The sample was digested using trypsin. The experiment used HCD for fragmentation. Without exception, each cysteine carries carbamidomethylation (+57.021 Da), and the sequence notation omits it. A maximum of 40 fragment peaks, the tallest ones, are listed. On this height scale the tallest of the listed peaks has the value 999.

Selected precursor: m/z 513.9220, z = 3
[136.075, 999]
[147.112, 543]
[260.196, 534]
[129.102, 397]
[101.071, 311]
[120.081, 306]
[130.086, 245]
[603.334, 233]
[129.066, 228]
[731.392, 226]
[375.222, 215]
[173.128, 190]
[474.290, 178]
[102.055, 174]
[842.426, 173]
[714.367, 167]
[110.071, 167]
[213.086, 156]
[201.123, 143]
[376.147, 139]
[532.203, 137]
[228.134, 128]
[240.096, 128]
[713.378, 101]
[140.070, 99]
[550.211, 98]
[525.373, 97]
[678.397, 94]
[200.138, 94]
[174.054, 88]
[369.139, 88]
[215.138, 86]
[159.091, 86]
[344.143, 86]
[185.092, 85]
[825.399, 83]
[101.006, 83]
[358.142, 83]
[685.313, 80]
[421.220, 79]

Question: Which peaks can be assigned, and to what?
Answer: {"147.112": "y1 +K", "260.196": "y2 +I", "375.222": "y3 +D", "474.290": "y4 +V", "603.334": "y5 +E", "731.392": "y6 +Q", "129.102": "y1-H2O", "130.086": "y1-NH3", "713.378": "y6-H2O", "714.367": "y6-NH3", "842.426": "y7-NH3", "421.220": "y7-H2O++", "213.086": "b2-H2O", "376.147": "b3-H2O", "550.211": "b5-H2O", "102.055": "a1", "173.128": "internal SL-CO", "201.123": "internal SL", "344.143": "internal EVD", "101.071": "Q immonium", "136.075": "Y immonium"}

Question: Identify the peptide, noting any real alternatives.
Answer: ETYSSLQQEVDIK 0.99

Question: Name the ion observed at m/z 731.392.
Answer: The peak at m/z 731.392 is y6: the last 6 residues (QEVDIK), charge 1+.

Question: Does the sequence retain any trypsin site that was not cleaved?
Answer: No missed sites.

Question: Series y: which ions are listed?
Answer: y1, y2, y3, y4, y5 and y6.

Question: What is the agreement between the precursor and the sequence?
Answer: Error -1.5 ppm vs. calculated m/z 513.9227.